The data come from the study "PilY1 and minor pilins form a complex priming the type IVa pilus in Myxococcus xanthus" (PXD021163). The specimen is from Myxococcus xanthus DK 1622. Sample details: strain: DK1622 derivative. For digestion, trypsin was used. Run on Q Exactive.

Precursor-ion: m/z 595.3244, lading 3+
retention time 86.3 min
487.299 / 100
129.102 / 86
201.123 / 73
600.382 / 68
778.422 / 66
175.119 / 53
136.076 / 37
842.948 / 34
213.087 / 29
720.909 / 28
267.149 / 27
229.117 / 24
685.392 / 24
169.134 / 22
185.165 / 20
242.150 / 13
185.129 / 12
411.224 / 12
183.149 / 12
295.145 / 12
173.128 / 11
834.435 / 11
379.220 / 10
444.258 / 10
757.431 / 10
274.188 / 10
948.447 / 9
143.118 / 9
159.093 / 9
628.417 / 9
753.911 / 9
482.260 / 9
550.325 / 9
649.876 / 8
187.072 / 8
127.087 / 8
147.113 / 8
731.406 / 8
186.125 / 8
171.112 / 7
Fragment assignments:
a2 201.123
y14++ 778.422
y1 175.119
y15++ 842.948
y13++ 720.909
b2 229.117
y12++ 685.392
y15-NH3++ 834.435
y6++ 379.220
y6 757.431
y11++ 649.876
Candidates, best first:
- VEDAATVILDSIERPR | highly likely
PTMs: none | Formula: C76H130N22O27 | Theoretical neutral mass: 1782.9476 Da | Explained intensity: 36% | Protein's organism: Myxococcus xanthus